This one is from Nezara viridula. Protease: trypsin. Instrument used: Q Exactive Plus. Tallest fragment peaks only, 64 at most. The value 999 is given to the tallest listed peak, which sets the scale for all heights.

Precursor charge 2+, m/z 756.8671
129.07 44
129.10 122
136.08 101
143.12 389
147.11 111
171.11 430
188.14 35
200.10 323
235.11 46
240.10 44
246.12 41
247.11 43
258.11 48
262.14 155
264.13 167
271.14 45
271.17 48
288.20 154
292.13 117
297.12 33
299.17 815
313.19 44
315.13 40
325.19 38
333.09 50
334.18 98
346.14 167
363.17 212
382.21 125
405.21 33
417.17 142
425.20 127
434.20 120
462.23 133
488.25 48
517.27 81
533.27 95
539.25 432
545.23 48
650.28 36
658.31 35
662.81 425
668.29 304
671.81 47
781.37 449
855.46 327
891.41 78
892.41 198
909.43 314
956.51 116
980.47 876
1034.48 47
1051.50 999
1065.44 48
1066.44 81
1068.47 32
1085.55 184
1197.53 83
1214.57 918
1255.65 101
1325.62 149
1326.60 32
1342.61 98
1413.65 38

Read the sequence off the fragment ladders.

Converting the precursor at m/z 756.8671 (2+) to neutral mass gives 1511.720 Da.

Series: y; read from: C-terminus; start: water plus a proton (19.018):
y1 147.11: +128.09 = K
y2 262.14: +115.03 = D
y3 425.20: +163.06 = Y
y4 539.25: +114.05 = N
y5 668.29: +129.04 = E
y6 781.37: +113.08 = L/I
y7 909.43: +128.06 = Q
y8 980.47: +71.04 = A
y9 1051.50: +71.03 = A
y10 1214.57: +163.07 = Y
From the last y ion to the intact peptide (MH+): 298.16 = unidentified residues

From the N-terminus, the b series, with one proton (1.007) as its origin:
b2 171.11: +170.10 = a gap (could be A + V, or G + L/I, in either order)
b3 299.17: +128.06 = Q
b4 462.23: +163.06 = Y
b5 533.27: +71.04 = A

From these steps alone: [170.10 Da]QYAAQLENYDK. Mass does not tell L from I, so L stands for either.

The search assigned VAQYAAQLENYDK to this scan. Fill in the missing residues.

170.10: VA, 170.106 by calculation
The peptide's calculated mass is 1511.726 Da.

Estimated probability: 99%
Fragment matches:
147.11  y1 +K
262.14  y2 +D
425.20  y3 +Y
539.25  y4 +N
668.29  y5 +E
781.37  y6 +L
909.43  y7 +Q
980.47  y8 +A
1051.50  y9 +A
1214.57  y10 +Y
671.81  y11(2+) +Q
1413.65  y12 +A
171.11  b2 +VA
299.17  b3 +Q
462.23  b4 +Y
533.27  b5 +A
129.10  y1-18
650.28  y5-18
891.41  y7-18
892.41  y7-17
1034.48  y9-17
1197.53  y10-17
662.81  y11-18(2+)
143.12  a2
271.17  a3
200.10  int(AQ)
235.11  int(YA)
264.13  int(QY-28)
271.14  int(AAQ)
292.13  int(QY)
313.19  int(AQL)
363.17  int(AQY)
434.20  int(AQYA)
136.08  imm. Y